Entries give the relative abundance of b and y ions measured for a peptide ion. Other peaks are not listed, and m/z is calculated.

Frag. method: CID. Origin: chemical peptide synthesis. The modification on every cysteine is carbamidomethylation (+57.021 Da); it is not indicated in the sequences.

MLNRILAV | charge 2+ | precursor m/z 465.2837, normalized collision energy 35
mz 189.123 abund 0.37 "y(2)", mz 245.132 abund 0.08 "b(2)", mz 302.207 abund 0.07 "y(3)", mz 314.684 abund 0.03 "b(5)^2", mz 343.221 abund 0.03 "y(6)^2"
mz 359.175 abund 0.02 "b(3)", mz 371.226 abund 0.10 "b(6)^2", mz 399.763 abund 0.07 "y(7)^2", mz 406.744 abund 1.00 "b(7)^2", mz 415.292 abund 0.07 "y(4)"
mz 515.276 abund 0.07 "b(4)", mz 571.393 abund 0.03 "y(5)", mz 628.360 abund 0.19 "b(5)", mz 685.436 abund 0.29 "y(6)", mz 741.444 abund 0.81 "b(6)"
mz 798.520 abund 0.08 "y(7)", mz 812.481 abund 0.39 "b(7)"

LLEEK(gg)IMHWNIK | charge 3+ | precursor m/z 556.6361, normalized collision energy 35
mz 227.175 abund 0.05 "b(2)", mz 471.255 abund 0.01 "y(7)^2", mz 592.324 abund 0.03 "y(8)^2", mz 647.834 abund 0.02 "b(9)^2", mz 656.845 abund 0.06 "y(9)^2"
mz 697.378 abund 0.02 "y(5)", mz 721.366 abund 1.00 "y(10)^2", mz 777.909 abund 0.08 "y(11)^2"

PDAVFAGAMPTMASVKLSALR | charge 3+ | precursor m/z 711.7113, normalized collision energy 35
mz 213.087 abund 0.03 "b(2)", mz 284.124 abund 0.11 "b(3)", mz 383.193 abund 0.10 "b(4)", mz 446.272 abund 0.02 "y(4)", mz 530.261 abund 0.06 "b(5)"
mz 559.356 abund 0.03 "y(5)", mz 601.298 abund 0.12 "b(6)", mz 637.368 abund 0.19 "y(12)^2", mz 658.320 abund 0.03 "b(7)", mz 687.451 abund 0.03 "y(6)"
mz 702.889 abund 0.11 "y(13)^2", mz 729.357 abund 0.03 "b(8)", mz 738.407 abund 0.11 "y(14)^2", mz 766.918 abund 0.69 "y(15)^2", mz 786.520 abund 0.01 "y(7)"
mz 802.437 abund 0.51 "y(16)^2", mz 844.431 abund 0.02 "b(17)^2", mz 860.397 abund 0.03 "b(9)", mz 873.552 abund 0.03 "y(8)", mz 875.971 abund 1.00 "y(17)^2"
mz 925.505 abund 0.12 "y(18)^2", mz 944.589 abund 0.06 "y(9)", mz 961.024 abund 0.16 "y(19)^2", mz 1018.537 abund 0.04 "y(20)^2", mz 1273.730 abund 0.05 "y(12)"

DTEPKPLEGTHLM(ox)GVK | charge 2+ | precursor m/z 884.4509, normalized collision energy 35
mz 450.238 abund 0.04 "y(4)", mz 563.322 abund 0.02 "y(5)", mz 599.318 abund 0.10 "y(11)^2", mz 663.366 abund 0.02 "y(12)^2", mz 700.381 abund 0.04 "y(6)"
mz 711.892 abund 1.00 "y(13)^2", mz 733.353 abund 0.04 "b(13)^2", mz 761.864 abund 0.04 "b(14)^2", mz 776.414 abund 0.04 "y(14)^2", mz 811.398 abund 0.27 "b(15)^2"
mz 826.937 abund 0.84 "y(15)^2", mz 858.450 abund 0.16 "y(8)", mz 910.452 abund 0.04 "b(8)", mz 987.493 abund 0.06 "y(9)", mz 1197.630 abund 0.55 "y(11)"
mz 1205.580 abund 0.02 "b(11)", mz 1318.664 abund 0.04 "b(12)", mz 1422.777 abund 0.04 "y(13)"

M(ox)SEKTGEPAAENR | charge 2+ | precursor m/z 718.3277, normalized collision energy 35
mz 235.075 abund 0.07 "b(2)", mz 289.162 abund 0.08 "y(2)", mz 364.117 abund 0.15 "b(3)", mz 393.691 abund 0.02 "y(7)^2", mz 418.204 abund 0.04 "y(3)"
mz 422.201 abund 0.02 "y(8)^2", mz 474.211 abund 0.06 "b(9)^2", mz 489.242 abund 0.08 "y(4)", mz 492.212 abund 0.04 "b(4)", mz 536.773 abund 0.05 "y(10)^2"
mz 560.279 abund 0.05 "y(5)", mz 593.260 abund 0.14 "b(5)", mz 601.294 abund 0.07 "y(11)^2", mz 631.272 abund 0.07 "b(12)^2", mz 644.810 abund 0.11 "y(12)^2"
mz 650.281 abund 0.04 "b(6)", mz 657.331 abund 1.00 "y(6)", mz 779.324 abund 0.22 "b(7)", mz 786.374 abund 0.08 "y(7)", mz 843.396 abund 0.41 "y(8)"
mz 876.377 abund 0.03 "b(8)", mz 944.443 abund 0.55 "y(9)", mz 1018.451 abund 0.02 "b(10)", mz 1072.538 abund 0.09 "y(10)", mz 1147.494 abund 0.04 "b(11)"
mz 1201.581 abund 0.02 "y(11)"

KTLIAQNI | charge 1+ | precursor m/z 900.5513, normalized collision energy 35
mz 343.234 abund 0.06 "b(3)", mz 374.203 abund 0.07 "y(3)", mz 445.241 abund 0.13 "y(4)", mz 456.318 abund 0.53 "b(4)", mz 527.355 abund 0.72 "b(5)"
mz 558.325 abund 0.15 "y(5)", mz 655.414 abund 1.00 "b(6)", mz 671.409 abund 0.17 "y(6)", mz 769.457 abund 0.75 "b(7)", mz 772.456 abund 0.14 "y(7)"

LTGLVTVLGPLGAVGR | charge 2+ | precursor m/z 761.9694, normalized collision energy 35
mz 232.140 abund 0.01 "y(2)", mz 272.160 abund 0.01 "b(3)", mz 331.209 abund 0.01 "y(3)", mz 385.245 abund 0.02 "b(4)", mz 459.267 abund 0.04 "y(5)"
mz 484.313 abund 0.06 "b(5)", mz 585.361 abund 0.03 "b(6)", mz 669.404 abund 0.34 "y(7)", mz 684.429 abund 0.16 "b(7)", mz 726.426 abund 1.00 "y(8)"
mz 797.513 abund 0.20 "b(8)", mz 839.510 abund 0.55 "y(9)", mz 854.535 abund 0.11 "b(9)", mz 938.578 abund 0.09 "y(10)", mz 1039.626 abund 0.23 "y(11)"
mz 1064.671 abund 0.02 "b(11)", mz 1138.694 abund 0.08 "y(12)", mz 1291.798 abund 0.02 "b(14)"

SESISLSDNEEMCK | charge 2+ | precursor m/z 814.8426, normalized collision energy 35
mz 304.114 abund 0.06 "b(3)", mz 307.143 abund 0.19 "y(2)", mz 417.198 abund 0.06 "b(4)", mz 438.184 abund 0.15 "y(3)", mz 463.173 abund 0.13 "y(7)^2"
mz 504.230 abund 0.09 "b(5)", mz 506.689 abund 0.02 "y(8)^2", mz 563.231 abund 0.06 "y(9)^2", mz 567.227 abund 0.15 "y(4)", mz 606.747 abund 0.06 "y(10)^2"
mz 617.314 abund 0.07 "b(6)", mz 663.289 abund 0.19 "y(11)^2", mz 696.269 abund 0.09 "y(5)", mz 704.346 abund 0.07 "b(7)", mz 706.805 abund 0.26 "y(12)^2"
mz 771.327 abund 0.11 "y(13)^2", mz 925.339 abund 0.30 "y(7)", mz 933.416 abund 0.04 "b(9)", mz 1012.371 abund 1.00 "y(8)", mz 1062.459 abund 0.07 "b(10)"
mz 1125.455 abund 0.30 "y(9)", mz 1191.501 abund 0.07 "b(11)", mz 1212.487 abund 0.69 "y(10)", mz 1322.542 abund 0.09 "b(12)", mz 1325.571 abund 0.09 "y(11)"
mz 1412.603 abund 0.06 "y(12)", mz 1482.572 abund 0.11 "b(13)"

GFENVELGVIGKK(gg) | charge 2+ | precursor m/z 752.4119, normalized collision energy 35
mz 261.156 abund 0.27 "y(1)", mz 334.140 abund 0.03 "b(3)", mz 358.227 abund 0.08 "y(6)^2", mz 389.251 abund 0.15 "y(2)", mz 414.769 abund 0.03 "y(7)^2"
mz 446.272 abund 0.80 "y(3)", mz 448.183 abund 0.08 "b(4)", mz 479.290 abund 0.02 "y(8)^2", mz 528.824 abund 0.14 "y(9)^2", mz 547.251 abund 0.23 "b(5)"
mz 559.356 abund 0.69 "y(4)", mz 585.846 abund 0.10 "y(10)^2", mz 622.338 abund 0.08 "b(12)^2", mz 650.367 abund 0.21 "y(11)^2", mz 658.425 abund 0.59 "y(5)"
mz 676.294 abund 0.24 "b(6)", mz 715.446 abund 1.00 "y(6)", mz 723.901 abund 0.37 "y(12)^2", mz 789.378 abund 0.23 "b(7)", mz 828.530 abund 0.49 "y(7)"
mz 846.399 abund 0.13 "b(8)", mz 945.468 abund 0.34 "b(9)", mz 957.573 abund 0.51 "y(8)", mz 1056.641 abund 0.10 "y(9)", mz 1058.552 abund 0.38 "b(10)"
mz 1115.573 abund 0.06 "b(11)", mz 1170.684 abund 0.13 "y(10)", mz 1243.668 abund 0.13 "b(12)", mz 1299.727 abund 0.03 "y(11)"

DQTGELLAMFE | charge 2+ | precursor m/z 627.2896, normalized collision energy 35
mz 244.093 abund 0.02 "b(2)", mz 295.129 abund 0.23 "y(2)", mz 345.140 abund 0.03 "b(3)", mz 402.162 abund 0.01 "b(4)", mz 426.169 abund 0.22 "y(3)"
mz 497.206 abund 0.54 "y(4)", mz 531.205 abund 0.30 "b(5)", mz 610.291 abund 1.00 "y(5)", mz 644.289 abund 0.11 "b(6)", mz 723.375 abund 0.35 "y(6)"
mz 757.373 abund 0.44 "b(7)", mz 828.410 abund 0.30 "b(8)", mz 852.417 abund 0.01 "y(7)", mz 909.439 abund 0.02 "y(8)", mz 959.450 abund 0.30 "b(9)"
mz 1010.486 abund 0.03 "y(9)", mz 1106.519 abund 0.22 "b(10)"

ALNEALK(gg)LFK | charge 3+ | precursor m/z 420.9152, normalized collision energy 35
mz 147.113 abund 0.06 "y(1)", mz 185.128 abund 0.17 "b(2)", mz 294.181 abund 0.23 "y(2)", mz 299.171 abund 0.03 "b(3)", mz 325.205 abund 0.15 "y(4)^2"
mz 381.747 abund 0.17 "y(5)^2", mz 407.265 abund 0.24 "y(3)", mz 428.214 abund 0.07 "b(4)", mz 481.787 abund 0.09 "y(7)^2", mz 484.282 abund 0.02 "b(8)^2"
mz 499.251 abund 0.11 "b(5)", mz 538.809 abund 1.00 "y(8)^2", mz 557.816 abund 0.02 "b(9)^2", mz 595.351 abund 0.20 "y(9)^2", mz 612.335 abund 0.07 "b(6)"
mz 649.403 abund 0.16 "y(4)", mz 762.487 abund 0.11 "y(5)", mz 833.524 abund 0.06 "y(6)", mz 854.473 abund 0.02 "b(7)", mz 967.557 abund 0.01 "b(8)"

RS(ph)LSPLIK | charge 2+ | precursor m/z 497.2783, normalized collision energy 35
mz 147.113 abund 0.26 "y(1)", mz 235.670 abund 0.03 "y(4)^2", mz 260.197 abund 0.46 "y(2)", mz 262.615 abund 0.05 "b(4)^2", mz 311.141 abund 0.12 "b(5)^2"
mz 324.107 abund 0.37 "b(2)", mz 367.683 abund 0.03 "b(6)^2", mz 373.281 abund 0.05 "y(3)", mz 419.228 abund 0.12 "y(7)^2", mz 424.225 abund 0.02 "b(7)^2"
mz 437.191 abund 0.02 "b(3)", mz 470.334 abund 0.92 "y(4)", mz 524.223 abund 0.17 "b(4)", mz 557.366 abund 0.19 "y(5)", mz 621.276 abund 0.06 "b(5)"
mz 670.450 abund 0.37 "y(6)", mz 734.360 abund 1.00 "b(6)", mz 837.448 abund 0.07 "y(7)", mz 847.444 abund 0.99 "b(7)"

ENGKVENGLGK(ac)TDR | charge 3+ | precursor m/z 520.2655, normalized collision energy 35
mz 175.119 abund 0.02 "y(1)", mz 244.093 abund 0.02 "b(2)", mz 281.153 abund 0.04 "y(4)^2", mz 290.146 abund 0.06 "y(2)", mz 301.114 abund 0.04 "b(3)"
mz 309.664 abund 0.29 "y(5)^2", mz 366.206 abund 0.09 "y(6)^2", mz 391.194 abund 0.34 "y(3)", mz 394.717 abund 0.05 "y(7)^2", mz 414.696 abund 0.01 "b(8)^2"
mz 451.738 abund 0.05 "y(8)^2", mz 471.238 abund 0.10 "b(9)^2", mz 499.749 abund 0.04 "b(10)^2", mz 561.299 abund 0.12 "y(4)", mz 565.794 abund 0.02 "y(10)^2"
mz 584.801 abund 0.03 "b(11)^2", mz 618.321 abund 1.00 "y(5)", mz 629.841 abund 0.02 "y(11)^2", mz 635.325 abund 0.02 "b(12)^2", mz 657.320 abund 0.01 "b(6)"
mz 658.352 abund 0.10 "y(12)^2", mz 692.839 abund 0.02 "b(13)^2", mz 715.373 abund 0.02 "y(13)^2", mz 731.405 abund 0.03 "y(6)", mz 788.426 abund 0.02 "y(7)"
mz 828.385 abund 0.02 "b(8)", mz 941.469 abund 0.02 "b(9)", mz 998.490 abund 0.02 "b(10)"

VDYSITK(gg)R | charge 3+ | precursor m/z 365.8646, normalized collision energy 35
mz 175.119 abund 0.02 "y(1)", mz 215.103 abund 0.19 "b(2)", mz 259.656 abund 0.11 "y(3)^2", mz 316.198 abund 0.06 "y(4)^2", mz 378.166 abund 0.01 "b(3)"
mz 417.257 abund 0.09 "y(2)", mz 441.246 abund 1.00 "y(6)^2", mz 461.237 abund 0.03 "b(7)^2", mz 465.198 abund 0.05 "b(4)", mz 498.759 abund 0.44 "y(7)^2"
mz 518.305 abund 0.19 "y(3)", mz 578.282 abund 0.02 "b(5)", mz 631.389 abund 0.05 "y(4)", mz 718.421 abund 0.04 "y(5)"